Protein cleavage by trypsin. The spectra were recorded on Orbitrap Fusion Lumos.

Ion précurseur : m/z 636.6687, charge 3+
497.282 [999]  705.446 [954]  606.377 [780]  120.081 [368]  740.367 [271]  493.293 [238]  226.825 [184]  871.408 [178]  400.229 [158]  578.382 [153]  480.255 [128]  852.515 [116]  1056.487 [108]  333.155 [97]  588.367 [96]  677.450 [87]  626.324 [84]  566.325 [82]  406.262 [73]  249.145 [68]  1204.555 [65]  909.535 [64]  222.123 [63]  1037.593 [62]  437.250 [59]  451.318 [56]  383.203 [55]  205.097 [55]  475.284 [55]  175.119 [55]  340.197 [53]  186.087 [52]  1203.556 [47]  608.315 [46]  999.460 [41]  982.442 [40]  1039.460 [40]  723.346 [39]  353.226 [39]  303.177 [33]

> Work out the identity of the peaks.
120.081 immonium F | 175.119 y(1)+ | 186.087 internal-GQ | 205.097 internal-FG | 249.145 y(5)++ | 303.177 y(3)+ | 333.155 internal-FGQ | 383.203 y(4)-NH3+ | 400.229 y(4)+ | 406.262 b(1)+ | 475.284 b(2)-H2O+ | 480.255 y(5)-NH3+ | 493.293 b(2)+ | 497.282 y(5)+ | 578.382 a(3)+ | 588.367 b(3)-H2O+ | 606.377 b(3)+ | 608.315 y(6)-H2O+ | 626.324 y(6)+ | 677.450 a(4)+ | 705.446 b(4)+ | 723.346 y(7)-NH3+ | 740.367 y(7)+ | 852.515 b(5)+ | 871.408 y(8)+ | 909.535 b(6)+ | 982.442 y(9)-NH3+ | 999.460 y(9)+ | 1037.593 b(7)+ | 1039.460 y(10)-NH3+ | 1056.487 y(10)+ | 1203.556 y(11)+ | 1204.555 y(11)+ M+1

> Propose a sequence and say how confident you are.
(tmtpro)-TSLVFGQMNEPPGAR (0.99)

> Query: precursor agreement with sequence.
theoretical_mz=636.6705; error=-2.8 ppm.

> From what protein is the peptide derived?
ATP synthase subunit beta (atpD, Q6MGM7), residues 208 to 222.